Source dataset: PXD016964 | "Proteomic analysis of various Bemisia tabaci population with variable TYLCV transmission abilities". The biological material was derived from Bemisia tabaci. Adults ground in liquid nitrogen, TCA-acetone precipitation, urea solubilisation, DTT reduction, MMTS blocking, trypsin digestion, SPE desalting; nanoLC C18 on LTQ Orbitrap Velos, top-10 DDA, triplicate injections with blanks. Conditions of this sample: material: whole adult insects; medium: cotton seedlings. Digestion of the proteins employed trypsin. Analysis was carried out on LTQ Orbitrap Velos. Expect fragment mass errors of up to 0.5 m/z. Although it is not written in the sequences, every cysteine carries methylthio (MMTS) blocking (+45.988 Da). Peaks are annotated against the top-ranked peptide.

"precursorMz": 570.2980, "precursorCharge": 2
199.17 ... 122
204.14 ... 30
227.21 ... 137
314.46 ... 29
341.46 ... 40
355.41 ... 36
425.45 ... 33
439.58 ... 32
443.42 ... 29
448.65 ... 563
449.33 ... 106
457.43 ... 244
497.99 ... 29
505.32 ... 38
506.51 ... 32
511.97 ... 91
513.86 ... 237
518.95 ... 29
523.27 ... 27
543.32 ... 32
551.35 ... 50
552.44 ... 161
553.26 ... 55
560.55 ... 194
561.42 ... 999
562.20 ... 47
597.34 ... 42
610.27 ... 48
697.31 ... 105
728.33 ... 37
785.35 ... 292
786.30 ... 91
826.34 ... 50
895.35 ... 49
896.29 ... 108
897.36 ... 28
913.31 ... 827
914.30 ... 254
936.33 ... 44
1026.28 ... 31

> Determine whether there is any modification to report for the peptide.
Modifications to report: none.

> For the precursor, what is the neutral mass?
It comes to 1138.581 Da, via (m/z − 1.00728) × 2.

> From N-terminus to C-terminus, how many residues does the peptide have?
Residue count: 10.

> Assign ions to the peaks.
- 204.14: y2 +GK
- 597.34: y5 +QQH
- 728.33: y6 +M
- 785.35: y7 +G
- 913.31: y8 +Q
- 457.43: y8^2+
- 513.86: y9^2+ +L
- 227.21: b2 +IL
- 355.41: b3 +Q
- 543.32: b5 +GM
- 936.33: b8 +QQH
- 895.35: y8-18
- 896.29: y8-17
- 199.17: a2
- 561.42: precursor-18^2+
- 786.30: y7 iso1
- 897.36: y8-17 iso1
- 914.30: y8 iso1

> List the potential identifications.
1) ILQGMQQHGK - 90%

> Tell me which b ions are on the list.
b2, b3, b5 and b8.